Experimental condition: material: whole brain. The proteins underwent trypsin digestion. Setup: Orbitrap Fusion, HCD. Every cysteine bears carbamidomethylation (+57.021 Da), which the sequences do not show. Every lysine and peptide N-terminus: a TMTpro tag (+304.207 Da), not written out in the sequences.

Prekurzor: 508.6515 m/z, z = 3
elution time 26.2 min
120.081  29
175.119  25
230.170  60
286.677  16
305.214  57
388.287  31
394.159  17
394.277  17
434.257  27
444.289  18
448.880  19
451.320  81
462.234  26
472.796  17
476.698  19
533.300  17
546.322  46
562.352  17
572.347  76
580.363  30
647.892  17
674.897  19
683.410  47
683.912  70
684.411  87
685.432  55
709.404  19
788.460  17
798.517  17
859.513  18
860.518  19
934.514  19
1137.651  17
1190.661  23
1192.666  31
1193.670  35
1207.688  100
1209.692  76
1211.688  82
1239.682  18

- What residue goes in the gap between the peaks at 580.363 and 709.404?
  It works out to 129.041, which fits glutamate (E) (residue mass 129.043).

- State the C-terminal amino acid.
  Lysine (K)

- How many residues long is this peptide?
  A total of 7 residues.

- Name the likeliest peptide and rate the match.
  {"RQLLEEK": "fairly high, 85%", "RQLIEEK": "very low, 10%"}
Leucine and isoleucine cannot be told apart here.

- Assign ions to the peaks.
  y1 = 451.32, y2 = 580.36, y3 = 709.40, b5^2 = 472.80, y2-H2O = 562.35, b2-NH3 = 572.35, b2-NH3^2 = 286.68, b3-NH3 = 685.43, b4-NH3 = 798.52, cleaved tag = 305.21